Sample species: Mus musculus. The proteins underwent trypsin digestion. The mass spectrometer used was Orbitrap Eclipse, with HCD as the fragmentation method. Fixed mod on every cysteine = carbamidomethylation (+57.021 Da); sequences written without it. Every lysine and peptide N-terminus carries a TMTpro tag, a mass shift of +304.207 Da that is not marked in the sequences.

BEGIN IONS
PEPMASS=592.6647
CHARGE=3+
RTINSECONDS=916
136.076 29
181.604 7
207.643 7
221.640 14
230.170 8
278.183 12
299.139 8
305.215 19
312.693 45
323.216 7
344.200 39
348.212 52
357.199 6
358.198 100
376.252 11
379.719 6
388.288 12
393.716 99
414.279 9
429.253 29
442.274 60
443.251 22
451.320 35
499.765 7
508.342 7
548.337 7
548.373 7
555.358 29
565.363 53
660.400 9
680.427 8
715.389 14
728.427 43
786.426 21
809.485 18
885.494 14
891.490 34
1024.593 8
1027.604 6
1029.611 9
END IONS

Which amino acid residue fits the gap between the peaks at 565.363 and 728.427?
Subtraction gives 163.064, which matches the residue mass of tyrosine (Y) (163.063).

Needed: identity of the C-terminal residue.
K (lysine).

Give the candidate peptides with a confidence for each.
HLCAVYYNK 0.99

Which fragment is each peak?
451.320 (y1 +K) | 565.363 (y2 +N) | 728.427 (y3 +Y) | 891.490 (y4 +Y) | 442.274 (b1 +H) | 221.640 (b1^2+) | 555.358 (b2 +L) | 278.183 (b2^2+) | 715.389 (b3 +C) | 358.198 (b3^2+) | 786.426 (b4 +A) | 393.716 (b4^2+) | 885.494 (b5 +V) | 443.251 (b5^2+) | 548.337 (y2-17) | 414.279 (a1) | 136.076 (imm Y) | 305.215 (cleaved tag)

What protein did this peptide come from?
Phenylalanine--tRNA ligase beta subunit (Farsb, Q9WUA2), residues 496 to 504.

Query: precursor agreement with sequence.
Theory gives m/z 592.6635; the error is then +2.1 ppm.

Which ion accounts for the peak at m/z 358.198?
The ion b3^2+ gives the peak at m/z 358.198; it corresponds to the first 3 residues (HLC), charge 2+.